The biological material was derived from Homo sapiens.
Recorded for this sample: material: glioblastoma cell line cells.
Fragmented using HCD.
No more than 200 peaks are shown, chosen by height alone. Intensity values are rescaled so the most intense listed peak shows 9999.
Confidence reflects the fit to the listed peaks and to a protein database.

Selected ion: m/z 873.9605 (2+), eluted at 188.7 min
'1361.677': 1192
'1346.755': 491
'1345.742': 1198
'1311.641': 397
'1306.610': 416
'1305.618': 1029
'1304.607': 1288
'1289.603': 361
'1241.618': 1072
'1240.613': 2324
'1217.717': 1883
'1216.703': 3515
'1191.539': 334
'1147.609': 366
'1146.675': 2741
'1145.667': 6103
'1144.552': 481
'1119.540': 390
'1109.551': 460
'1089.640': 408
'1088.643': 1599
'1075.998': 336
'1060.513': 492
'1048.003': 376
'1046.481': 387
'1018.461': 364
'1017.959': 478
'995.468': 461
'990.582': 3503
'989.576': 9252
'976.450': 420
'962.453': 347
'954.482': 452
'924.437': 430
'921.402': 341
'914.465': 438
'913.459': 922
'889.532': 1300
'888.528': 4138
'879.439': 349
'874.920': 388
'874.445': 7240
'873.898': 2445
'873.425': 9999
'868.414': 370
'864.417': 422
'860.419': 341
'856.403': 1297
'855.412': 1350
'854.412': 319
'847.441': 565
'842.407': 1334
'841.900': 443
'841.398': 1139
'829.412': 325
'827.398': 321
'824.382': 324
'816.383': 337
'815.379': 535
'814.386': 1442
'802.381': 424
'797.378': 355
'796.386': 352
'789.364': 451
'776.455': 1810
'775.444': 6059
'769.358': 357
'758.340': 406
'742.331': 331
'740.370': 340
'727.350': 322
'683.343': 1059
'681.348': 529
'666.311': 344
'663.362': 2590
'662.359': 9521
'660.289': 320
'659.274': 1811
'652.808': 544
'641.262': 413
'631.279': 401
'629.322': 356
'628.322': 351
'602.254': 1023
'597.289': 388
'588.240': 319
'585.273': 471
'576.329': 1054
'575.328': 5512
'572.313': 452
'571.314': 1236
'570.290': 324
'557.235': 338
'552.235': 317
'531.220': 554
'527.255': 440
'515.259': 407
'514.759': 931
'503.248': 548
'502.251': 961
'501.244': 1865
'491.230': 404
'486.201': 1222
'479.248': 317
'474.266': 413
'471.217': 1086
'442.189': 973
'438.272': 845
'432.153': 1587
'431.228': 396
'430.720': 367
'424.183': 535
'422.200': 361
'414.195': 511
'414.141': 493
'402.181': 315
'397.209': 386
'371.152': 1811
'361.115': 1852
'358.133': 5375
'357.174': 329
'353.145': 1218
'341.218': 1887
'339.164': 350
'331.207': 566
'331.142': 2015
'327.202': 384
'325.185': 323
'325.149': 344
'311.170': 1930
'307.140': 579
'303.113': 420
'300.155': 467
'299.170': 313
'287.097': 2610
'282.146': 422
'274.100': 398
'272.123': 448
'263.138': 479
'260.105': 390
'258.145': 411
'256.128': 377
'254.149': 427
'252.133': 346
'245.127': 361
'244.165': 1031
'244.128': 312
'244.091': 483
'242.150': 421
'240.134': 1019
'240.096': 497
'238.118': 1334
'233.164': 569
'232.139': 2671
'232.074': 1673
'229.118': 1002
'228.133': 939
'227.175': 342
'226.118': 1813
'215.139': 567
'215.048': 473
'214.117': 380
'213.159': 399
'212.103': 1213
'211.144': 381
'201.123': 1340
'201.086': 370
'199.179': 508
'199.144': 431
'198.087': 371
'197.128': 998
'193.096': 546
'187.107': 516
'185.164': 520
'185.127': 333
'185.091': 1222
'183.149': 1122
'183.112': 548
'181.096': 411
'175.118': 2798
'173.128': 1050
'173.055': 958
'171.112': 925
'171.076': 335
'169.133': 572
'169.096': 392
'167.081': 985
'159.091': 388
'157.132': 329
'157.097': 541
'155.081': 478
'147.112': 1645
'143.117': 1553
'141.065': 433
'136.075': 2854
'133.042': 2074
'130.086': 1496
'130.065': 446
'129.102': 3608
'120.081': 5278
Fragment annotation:
175.118	y1
232.139	y2
331.207	y3
575.328	y5
662.359	y6
775.444	y7
888.528	y8
989.576	y9
1088.643	y10
1145.667	y11
1216.703	y12
1345.742	y13
171.112	b2
331.142	b3
402.181	b4
531.220	b5
602.254	b6
659.274	b7
143.117	a2
129.102	internal GV-28
157.097	internal GV
167.081	internal SP-18
173.128	internal VT-28
183.112	internal VT-18
185.091	internal SP
197.128	internal TL-18
199.179	internal LI-28
201.086	internal AE
201.123	internal VT
215.139	internal TL
227.175	internal LI
228.133	internal AGV
232.074	internal AC[Carbamidomethyl]
240.134	internal GVT-18
245.127	internal PF
258.145	internal GVT
272.123	internal AEA
303.113	internal AC[Carbamidomethyl]A
357.174	internal EAGV
361.115	internal C[Carbamidomethyl]AE
431.228	internal SPFV
432.153	internal AC[Carbamidomethyl]AE
120.081	imm F
133.042	imm C(cam)
576.329	y5+i
663.362	y6+i
889.532	y8+i
990.582	y9+i
1089.640	y10+i
1146.675	y11+i
1346.755	y13+i
Putative peptide: VAC[Carbamidomethyl]AEAGVTLISPFVGR 0.99
Modified residues: carbamidomethylation on C3
Molecular formula: C77H127N21O23S
Calculated mass: 1745.9134 Da
Intensity explained: 46%
Cleavages seen: 14 of 16
Neutral mass: 1745.906 Da
Order taken from the database: V1-A2, P13-F14